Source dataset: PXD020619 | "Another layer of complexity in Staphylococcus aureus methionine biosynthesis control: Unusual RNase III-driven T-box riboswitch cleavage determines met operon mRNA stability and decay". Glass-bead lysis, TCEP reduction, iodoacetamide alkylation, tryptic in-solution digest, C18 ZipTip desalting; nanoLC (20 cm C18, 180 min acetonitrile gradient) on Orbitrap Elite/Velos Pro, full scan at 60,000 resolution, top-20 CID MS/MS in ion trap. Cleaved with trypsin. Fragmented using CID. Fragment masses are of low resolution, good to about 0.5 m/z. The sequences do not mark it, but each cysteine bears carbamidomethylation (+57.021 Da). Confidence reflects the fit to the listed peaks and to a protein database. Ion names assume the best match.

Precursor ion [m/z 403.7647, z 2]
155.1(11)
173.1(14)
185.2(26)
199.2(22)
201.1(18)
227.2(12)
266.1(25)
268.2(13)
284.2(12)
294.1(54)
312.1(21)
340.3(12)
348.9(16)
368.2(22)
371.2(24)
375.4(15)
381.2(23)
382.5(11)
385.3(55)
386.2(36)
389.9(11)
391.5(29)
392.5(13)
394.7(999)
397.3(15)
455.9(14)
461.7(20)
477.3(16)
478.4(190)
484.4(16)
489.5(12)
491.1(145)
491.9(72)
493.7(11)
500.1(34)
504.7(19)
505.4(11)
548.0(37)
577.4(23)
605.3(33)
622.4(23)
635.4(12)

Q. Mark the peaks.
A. {"381.2": "y3", "478.4": "y4", "577.4": "y5", "312.1": "b3-NH3", "394.7": "parent-H2O++"}

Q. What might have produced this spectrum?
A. {"QTVPLLK(+8)": 0.99}

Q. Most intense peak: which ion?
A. m/z 394.7 is assigned as parent-H2O++, that is, the whole peptide after loss of water.

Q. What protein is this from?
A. nitric oxide dioxygenase (NWMN_0175, A0A0H3K6G1), residues 12 to 18.

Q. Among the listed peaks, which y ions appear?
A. y3, y4 and y5.